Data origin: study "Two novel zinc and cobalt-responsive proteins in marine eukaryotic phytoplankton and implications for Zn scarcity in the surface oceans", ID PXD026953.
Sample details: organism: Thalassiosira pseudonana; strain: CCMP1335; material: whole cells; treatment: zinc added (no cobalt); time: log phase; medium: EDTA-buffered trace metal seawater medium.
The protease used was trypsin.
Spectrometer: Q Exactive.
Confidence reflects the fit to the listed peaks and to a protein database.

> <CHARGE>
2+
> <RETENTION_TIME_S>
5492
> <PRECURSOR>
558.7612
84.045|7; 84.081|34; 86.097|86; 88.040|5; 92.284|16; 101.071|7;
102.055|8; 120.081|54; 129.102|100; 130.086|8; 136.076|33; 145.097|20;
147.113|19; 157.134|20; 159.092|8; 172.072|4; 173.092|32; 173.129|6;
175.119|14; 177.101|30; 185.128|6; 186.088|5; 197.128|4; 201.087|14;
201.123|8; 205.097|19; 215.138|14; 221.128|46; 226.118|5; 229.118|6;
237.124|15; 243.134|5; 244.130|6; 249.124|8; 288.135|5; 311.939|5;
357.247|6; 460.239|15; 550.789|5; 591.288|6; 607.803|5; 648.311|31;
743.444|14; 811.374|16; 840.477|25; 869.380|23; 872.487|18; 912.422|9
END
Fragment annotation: 84.045 is imm(E-H2O); 102.055 is imm(E); 120.081 is imm(F); 136.076 is imm(Y); 175.119 is y1; 177.101 is a2; 205.097 is b2; 288.135 is b3-H2O; 591.288 is y5; 648.311 is y6; 811.374 is y7; 912.422 is y8
Possible peptides:
#1 GFTYGGEMVR | secure
Modifications: none
Formula: C49H73N13O15S
Monoisotopic mass: 1115.5070 Da
Explained intensity: 27%
Bond coverage: 5 of 9
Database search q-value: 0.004
Source protein: acetylornithine transaminase (THAPSDRAFT_270136, B8CGH5)
Neutral mass: 1115.508 Da
Order not shown by the fragments: G1-F2, G6-V9